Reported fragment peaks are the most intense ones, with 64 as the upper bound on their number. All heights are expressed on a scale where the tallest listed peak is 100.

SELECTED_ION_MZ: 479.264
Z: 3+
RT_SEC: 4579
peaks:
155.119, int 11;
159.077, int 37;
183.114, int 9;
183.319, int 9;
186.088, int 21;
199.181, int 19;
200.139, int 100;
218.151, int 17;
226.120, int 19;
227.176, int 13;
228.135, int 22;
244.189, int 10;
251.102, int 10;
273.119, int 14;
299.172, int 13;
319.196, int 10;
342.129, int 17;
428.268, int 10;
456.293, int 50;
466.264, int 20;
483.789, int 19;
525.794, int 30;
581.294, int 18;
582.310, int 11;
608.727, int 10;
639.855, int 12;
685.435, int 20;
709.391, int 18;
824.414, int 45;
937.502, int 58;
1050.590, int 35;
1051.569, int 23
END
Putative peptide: SANILLDKDFTAK 0.99
Modifications: none | Elemental formula: C64H106N16O21 | Bonds covered: 10 of 12 | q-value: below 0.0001 | Source protein: Interleukin-1 receptor-associated kinase 4 (Irak4, Q8R4K2) | Location: 314-326 | Observed mass: 1434.770 Da
Ions assigned:
b2: 159.077
int(AN): 186.088
int(IL-28): 199.181
y2-18: 200.139
y2: 218.151
int(IL): 227.176
int(NI): 228.135
b3: 273.119
int(ANI): 299.172
y3: 319.196
y4: 466.264
y9^2: 525.794
y5: 581.294
y6: 709.391
y7: 824.414
y8: 937.502
y9: 1050.590

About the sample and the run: Sample species: Mus musculus. Proteins were cut into peptides with trypsin. Which instrument and fragmentation? Orbitrap Exploris 480 and HCD.